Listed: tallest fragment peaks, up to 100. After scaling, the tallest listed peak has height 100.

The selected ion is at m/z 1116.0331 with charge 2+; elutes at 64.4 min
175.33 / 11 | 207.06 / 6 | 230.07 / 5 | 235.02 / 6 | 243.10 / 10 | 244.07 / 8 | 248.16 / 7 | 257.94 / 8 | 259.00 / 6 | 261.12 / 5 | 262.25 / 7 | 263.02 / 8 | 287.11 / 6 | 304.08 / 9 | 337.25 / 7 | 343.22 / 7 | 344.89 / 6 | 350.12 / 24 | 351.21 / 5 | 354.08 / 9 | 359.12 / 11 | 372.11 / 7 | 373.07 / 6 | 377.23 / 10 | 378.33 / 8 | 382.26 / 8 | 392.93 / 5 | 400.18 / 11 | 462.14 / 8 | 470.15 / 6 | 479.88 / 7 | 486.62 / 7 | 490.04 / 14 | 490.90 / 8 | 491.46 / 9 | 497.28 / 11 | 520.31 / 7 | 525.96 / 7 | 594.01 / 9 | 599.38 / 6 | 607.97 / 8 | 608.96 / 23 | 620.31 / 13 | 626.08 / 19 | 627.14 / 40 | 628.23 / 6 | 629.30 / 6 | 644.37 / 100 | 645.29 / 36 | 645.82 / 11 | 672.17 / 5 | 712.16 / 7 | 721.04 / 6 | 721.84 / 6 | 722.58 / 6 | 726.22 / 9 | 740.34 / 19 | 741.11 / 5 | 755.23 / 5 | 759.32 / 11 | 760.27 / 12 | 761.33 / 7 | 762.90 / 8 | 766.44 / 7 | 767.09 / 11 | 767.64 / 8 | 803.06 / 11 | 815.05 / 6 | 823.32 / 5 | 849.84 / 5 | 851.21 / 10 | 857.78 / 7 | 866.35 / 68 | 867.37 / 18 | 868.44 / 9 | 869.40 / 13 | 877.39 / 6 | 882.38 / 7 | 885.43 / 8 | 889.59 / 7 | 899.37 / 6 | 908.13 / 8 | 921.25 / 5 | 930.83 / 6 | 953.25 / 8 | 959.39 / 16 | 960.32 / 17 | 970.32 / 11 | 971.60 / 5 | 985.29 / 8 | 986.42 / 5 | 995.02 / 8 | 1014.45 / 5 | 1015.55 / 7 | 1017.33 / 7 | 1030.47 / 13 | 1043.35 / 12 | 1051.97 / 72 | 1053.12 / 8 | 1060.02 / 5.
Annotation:
y1: 175.33
y2: 304.08
y5: 644.37
y6: 759.32
y8: 959.39
y14(2+): 866.35
y17(2+): 1051.97
b3: 372.11
b8: 1014.45
y2-17: 287.11
y3-17: 400.18
b3-18: 354.08
y5 iso1: 645.29
Proposed peptide: ENQEPLRFEEAEDQVLER
Confidence: 99%
Alternatives: n/a
Calculated monoisotopic mass: 2230.0502 Da
Error: +0.6 ppm
Bonds covered: 9 of 17
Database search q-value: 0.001
Protein: Nestin (Nes, Q6P5H2)
Order not fixed by the main ion series: N2-Q3, P5-F8, A11-E12, Q14-L16

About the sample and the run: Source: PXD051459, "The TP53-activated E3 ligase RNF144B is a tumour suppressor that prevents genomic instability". The material is from Mus musculus. Sample conditions: material: oncogene-expressing (E1A, HRas G12V) mouse embryonic fibroblasts; genotype: Rnf144b knockdown (shRNA); medium: DMEM with 10% FBS. The digesting enzyme was trypsin. For these measurements the instrument was Orbitrap Eclipse and fragmentation was done by HCD. Fragment tolerance: 0.5 m/z.